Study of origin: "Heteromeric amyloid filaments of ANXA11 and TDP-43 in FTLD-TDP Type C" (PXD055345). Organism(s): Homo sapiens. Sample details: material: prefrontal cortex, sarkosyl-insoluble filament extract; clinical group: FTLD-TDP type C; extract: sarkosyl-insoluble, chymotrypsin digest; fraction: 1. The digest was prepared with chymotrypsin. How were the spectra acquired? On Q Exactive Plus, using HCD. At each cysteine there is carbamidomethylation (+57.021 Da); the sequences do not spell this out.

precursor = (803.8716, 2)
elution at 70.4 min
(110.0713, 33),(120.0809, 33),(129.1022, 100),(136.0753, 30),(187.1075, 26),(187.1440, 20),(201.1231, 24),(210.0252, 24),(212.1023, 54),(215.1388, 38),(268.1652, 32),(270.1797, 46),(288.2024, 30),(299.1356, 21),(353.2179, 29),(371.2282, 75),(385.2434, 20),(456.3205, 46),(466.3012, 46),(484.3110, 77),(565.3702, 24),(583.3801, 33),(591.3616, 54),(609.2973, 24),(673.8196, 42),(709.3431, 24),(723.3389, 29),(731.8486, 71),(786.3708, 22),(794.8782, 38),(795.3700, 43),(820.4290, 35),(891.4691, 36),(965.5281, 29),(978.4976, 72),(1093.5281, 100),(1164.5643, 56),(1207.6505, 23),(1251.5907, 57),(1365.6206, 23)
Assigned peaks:
120.08 imm F
212.10 internal-PN
288.20 y2
299.14 internal-PNS
591.36 y5
723.34 y14-NH3++
731.85 y14++
794.88 prec-H2O++
795.37 prec-NH3++
820.43 y7
891.47 y8
978.50 y9
1093.53 y10
1164.56 y11
1251.59 y12
1365.62 y13
Top hit: SGPNSADSANDGFVRL (confidence 0.99)
Modified residues: none
Calculated monoisotopic mass: 1605.7383 Da
Precursor mass error: -6.0 ppm
Bonds covered: 10 of 15
Protein match: Heterogeneous nuclear ribonucleoprotein F (HNRNPF, P52597)
Position in protein: 100-115
Taxon: Homo sapiens
Termini: one end was not made by the enzyme